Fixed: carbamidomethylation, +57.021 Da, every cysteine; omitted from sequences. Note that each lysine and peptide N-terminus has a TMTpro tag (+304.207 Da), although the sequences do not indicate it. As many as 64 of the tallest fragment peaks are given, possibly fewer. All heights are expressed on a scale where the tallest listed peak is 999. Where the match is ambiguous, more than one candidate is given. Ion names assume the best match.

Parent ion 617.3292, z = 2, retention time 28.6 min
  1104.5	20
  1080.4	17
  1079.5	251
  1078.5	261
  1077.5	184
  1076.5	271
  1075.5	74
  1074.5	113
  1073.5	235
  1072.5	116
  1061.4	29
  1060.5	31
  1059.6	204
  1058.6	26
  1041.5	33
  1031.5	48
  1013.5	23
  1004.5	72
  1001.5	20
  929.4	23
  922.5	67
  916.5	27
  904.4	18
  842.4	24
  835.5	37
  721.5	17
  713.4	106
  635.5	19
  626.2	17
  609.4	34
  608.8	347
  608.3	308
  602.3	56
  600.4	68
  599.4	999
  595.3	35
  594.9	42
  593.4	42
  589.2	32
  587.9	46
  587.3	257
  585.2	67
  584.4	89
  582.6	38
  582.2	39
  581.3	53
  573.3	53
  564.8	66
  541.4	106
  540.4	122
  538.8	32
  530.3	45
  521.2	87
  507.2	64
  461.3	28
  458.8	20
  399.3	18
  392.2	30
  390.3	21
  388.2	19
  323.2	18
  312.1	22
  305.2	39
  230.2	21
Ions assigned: y2 312.1; y3 399.3; y6 713.4; y7 842.4; b1 392.2; b2 521.2; b5 835.5; b6 922.5; b7 1059.6; b7-H2O 1041.5; a7 1031.5; parent-H2O^2 608.8; b7 isotope 1060.5
ID: SESLNSHR (confidence 0.99)
Elemental formula: C44[13C]7H85N15[15N]2O18
Calculated mass: 1232.6434 Da
Share of listed intensity explained: 18%
Bonds covered: 5 of 7
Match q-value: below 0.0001
Taxon: Streptomyces formicae

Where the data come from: Sample species: Streptomyces formicae. Recorded for this sample: material: whole-cell biomass; medium: SFM agar; time: 5 days growth. enzyme=trypsin. The instrument was Orbitrap Eclipse, and the fragmentation method was CID. The fragment scans are low resolution (about ±0.5 m/z).